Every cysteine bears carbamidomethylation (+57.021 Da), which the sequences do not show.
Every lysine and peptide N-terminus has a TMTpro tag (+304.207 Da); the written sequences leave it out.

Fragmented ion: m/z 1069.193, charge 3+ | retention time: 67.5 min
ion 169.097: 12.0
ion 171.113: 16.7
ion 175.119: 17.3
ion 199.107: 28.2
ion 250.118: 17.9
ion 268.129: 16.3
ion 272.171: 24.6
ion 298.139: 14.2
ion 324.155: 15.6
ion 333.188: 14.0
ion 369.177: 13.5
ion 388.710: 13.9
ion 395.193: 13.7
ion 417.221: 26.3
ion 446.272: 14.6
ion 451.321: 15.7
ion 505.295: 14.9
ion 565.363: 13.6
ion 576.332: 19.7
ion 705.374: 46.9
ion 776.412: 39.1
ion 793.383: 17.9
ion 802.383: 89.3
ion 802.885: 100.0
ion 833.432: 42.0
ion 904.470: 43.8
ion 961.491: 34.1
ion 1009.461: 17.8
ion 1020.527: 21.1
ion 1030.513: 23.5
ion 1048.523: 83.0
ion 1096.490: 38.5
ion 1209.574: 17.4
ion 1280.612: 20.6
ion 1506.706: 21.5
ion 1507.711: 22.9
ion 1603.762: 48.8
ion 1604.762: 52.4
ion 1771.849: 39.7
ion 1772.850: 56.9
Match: AEAEAGAGSPTSTPAPPEALSSEMSELSAR 99%
Calculated mass: 3204.5417 Da
Bonds covered: 19 of 29
Neutral mass: 3204.557 Da
Ion assignments:
ion	m/z
int(PA)	169.097
int(PT-CO)	171.113
y1	175.119
int(PT)	199.107
int(PEA)	298.139
int(PPE)	324.155
y3	333.188
int(APPE)	395.193
y4	446.272
b2	505.295
b3	576.332
b4	705.374
b5	776.412
y7	793.383
y15(2+)	802.383
y15(2+) isotope	802.885
b6	833.432
b7	904.470
b8	961.491
y9	1009.461
a9	1020.527
b9-H2O	1030.513
b9	1048.523
y10	1096.490
y11	1209.574
y12	1280.612
y14	1506.706
y14 isotope	1507.711
y15	1603.762
y15 isotope	1604.762
y17	1771.849
y17 isotope	1772.850

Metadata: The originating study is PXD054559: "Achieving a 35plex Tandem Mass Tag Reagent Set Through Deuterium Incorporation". Organism(s): Homo sapiens. Sample details: material: cells. Digestion enzyme: trypsin. Fragmentation by HCD.